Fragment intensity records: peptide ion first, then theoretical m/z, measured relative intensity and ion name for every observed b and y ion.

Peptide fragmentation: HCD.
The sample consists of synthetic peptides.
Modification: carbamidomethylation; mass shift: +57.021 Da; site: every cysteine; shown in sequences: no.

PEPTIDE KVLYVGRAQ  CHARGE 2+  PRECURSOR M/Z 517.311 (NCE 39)
147.076|19 y1
218.114|6 y2
228.171|10 b2
341.255|6 b3
374.215|3 y3
431.236|23 y4
530.305|38 y5
693.368|57 y6
806.452|100 y7
905.520|30 y8

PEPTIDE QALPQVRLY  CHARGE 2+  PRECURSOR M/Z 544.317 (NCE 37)
200.103|18 b2
313.187|13 b3
388.227|18 y6++
451.266|6 y3
453.780|1 b8++
550.335|12 y4
678.393|16 y5
775.446|100 y6
888.530|18 y7
959.567|5 y8

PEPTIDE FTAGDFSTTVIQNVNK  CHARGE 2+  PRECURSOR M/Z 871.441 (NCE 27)
147.113|8 y1
249.123|49 b2
261.156|46 y2
320.160|4 b3
360.224|17 y3
377.182|9 b4
474.267|47 y4
492.209|44 b5
602.326|69 y5
639.277|16 b6
711.865|2 y13++
715.410|93 y6
726.309|7 b7
747.383|12 y14++
797.907|5 y15++
814.478|41 y7
915.526|53 y8
928.405|4 b9
1016.573|61 y9
1027.473|5 b10
1103.605|100 y10
1140.557|3 b11
1250.674|51 y11
1268.616|2 b12
1365.701|20 y12
1382.659|1 b13
1422.722|36 y13
1481.727|3 b14
1493.759|34 y14
1594.807|2 y15
1595.770|2 b15

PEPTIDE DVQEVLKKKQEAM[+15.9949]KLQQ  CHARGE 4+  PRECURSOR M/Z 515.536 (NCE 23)
147.076|3 y1
215.103|10 b2
529.980|2 y13+++
572.994|9 y14+++
615.680|100 y15+++
638.356|2 b16+++
648.703|2 y16+++

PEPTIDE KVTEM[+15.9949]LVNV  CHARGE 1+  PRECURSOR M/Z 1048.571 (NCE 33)
228.171|15 b2
232.129|15 y2
329.218|29 b3
458.261|56 b4
605.296|42 b5
718.380|96 b6
817.449|100 b7
931.492|51 b8

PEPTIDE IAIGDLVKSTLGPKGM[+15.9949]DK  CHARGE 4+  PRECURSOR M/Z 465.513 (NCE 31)
147.113|8 y1
185.128|43 b2
262.140|2 y2
346.176|6 y6++
374.687|8 y7++
431.229|2 y8++
463.931|9 y13+++
466.197|7 y4
470.261|3 b5
481.752|2 y9++
502.273|11 y14+++
521.280|71 y15+++
525.268|15 y10++
558.975|100 y16+++
571.647|2 b17+++
582.654|75 y17+++
589.316|43 y11++
594.292|2 y5
638.850|24 y12++
691.344|6 y6
695.392|13 y13++
748.366|11 y7
752.906|9 y14++
781.416|74 y15++
837.958|1 y16++
861.450|3 y8
962.498|3 y9
1049.530|7 y10
1177.625|3 y11

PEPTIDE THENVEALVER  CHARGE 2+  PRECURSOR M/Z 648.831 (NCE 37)
175.119|31 y1
239.114|100 b2
304.162|4 y2
368.156|26 b3
403.230|5 y3
482.199|7 b4
516.314|6 y4
581.268|4 b5
587.351|26 y5
598.307|18 y10++
710.310|2 b6
716.394|28 y6
781.348|2 b7
815.462|16 y7
894.432|2 b8
929.505|55 y8
1058.548|95 y9

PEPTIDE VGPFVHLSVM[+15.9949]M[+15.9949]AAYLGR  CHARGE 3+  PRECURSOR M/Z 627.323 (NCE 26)
157.097|12 b2
175.119|6 y1
232.140|6 y2
345.224|18 y3
399.202|15 y7++
472.720|36 y8++
508.288|76 y4
522.254|9 y9++
542.286|30 b10++
579.325|100 y5
615.804|33 b11++
622.312|6 y11++
650.362|58 y6
690.842|21 y12++
740.376|24 y13++
797.397|42 y7
813.910|21 y14++
837.462|18 b8
862.437|42 y15++
890.947|91 y16++
936.530|18 b9
944.433|6 y8
1130.533|9 y10

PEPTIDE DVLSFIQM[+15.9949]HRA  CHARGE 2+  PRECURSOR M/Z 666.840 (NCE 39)
215.103|100 b2
246.156|14 y2
328.187|22 b3
329.658|4 y5++
383.215|27 y3
386.200|5 y6++
415.219|9 b4
459.734|7 y7++
503.250|7 y8++
530.250|15 y4
544.266|4 b9++
559.792|4 y9++
562.287|1 b5
658.309|33 y5
771.393|24 y6
918.461|12 y7
1005.493|23 y8
1118.578|5 y9

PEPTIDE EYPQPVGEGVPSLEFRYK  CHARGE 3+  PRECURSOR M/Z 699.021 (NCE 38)
147.113|3 y1
293.113|5 b2
310.176|2 y2
466.277|3 y3
471.756|2 y7++
520.282|24 y8++
613.346|25 y4
742.388|15 y5
789.420|6 y14++
855.472|15 y6
893.444|2 b16++
942.504|28 y7
1039.557|100 y8
1138.625|3 y9
1195.647|10 y10
1324.690|3 y11
1381.711|13 y12
1480.779|2 y13
1577.832|4 y14